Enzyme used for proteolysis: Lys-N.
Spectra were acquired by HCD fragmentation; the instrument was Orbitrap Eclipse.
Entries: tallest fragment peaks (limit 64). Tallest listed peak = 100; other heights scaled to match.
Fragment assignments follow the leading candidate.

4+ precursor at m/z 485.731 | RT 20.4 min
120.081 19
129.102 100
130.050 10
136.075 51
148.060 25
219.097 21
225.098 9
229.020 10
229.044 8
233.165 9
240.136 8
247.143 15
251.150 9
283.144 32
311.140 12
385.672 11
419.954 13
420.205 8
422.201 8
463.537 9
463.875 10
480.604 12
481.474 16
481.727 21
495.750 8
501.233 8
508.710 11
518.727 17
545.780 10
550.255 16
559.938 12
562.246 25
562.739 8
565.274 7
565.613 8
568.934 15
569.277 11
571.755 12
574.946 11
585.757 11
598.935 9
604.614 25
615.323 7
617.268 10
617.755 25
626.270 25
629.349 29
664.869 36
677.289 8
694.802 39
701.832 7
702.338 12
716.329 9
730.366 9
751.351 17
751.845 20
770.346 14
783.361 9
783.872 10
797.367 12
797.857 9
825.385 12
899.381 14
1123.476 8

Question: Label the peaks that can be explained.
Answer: 148.06 is y1; 219.10 is y2; 770.35 is y6; 385.67 is y6(2+); 899.38 is y7; 518.73 is y8(2+); 1123.48 is y9; 562.25 is y9(2+); 626.27 is y10(2+); 694.80 is y11(2+); 463.54 is y11(3+); 751.35 is y12(2+); 501.23 is y12(3+); 550.26 is y13(3+); 604.61 is y14(3+); 130.05 is y1-18; 617.27 is y10-18(2+); 617.76 is y10-17(2+); 422.20 is b3-17; 783.87 is b12-18(2+); 481.47 is p-17(4+); 225.10 is SH internal; 251.15 is LH internal; 283.14 is YF-28 internal; 311.14 is YF internal; 120.08 is F immonium; 136.08 is Y immonium; 463.88 is y11(3+)+i; 481.73 is p-17(4+)+i

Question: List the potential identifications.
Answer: KYFLHQSHEEREHAE
Confidence in the match: almost certain, 99%

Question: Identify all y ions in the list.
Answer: y1, y2, y6, y7, y8, y9, y10, y11, y12, y13 and y14.

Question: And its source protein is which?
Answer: Ferritin heavy chain (FTH1, P02794), residues 54 to 68.

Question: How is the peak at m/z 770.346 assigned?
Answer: The m/z 770.346 peak is y6, meaning the last 6 residues (EREHAE), charge 1+.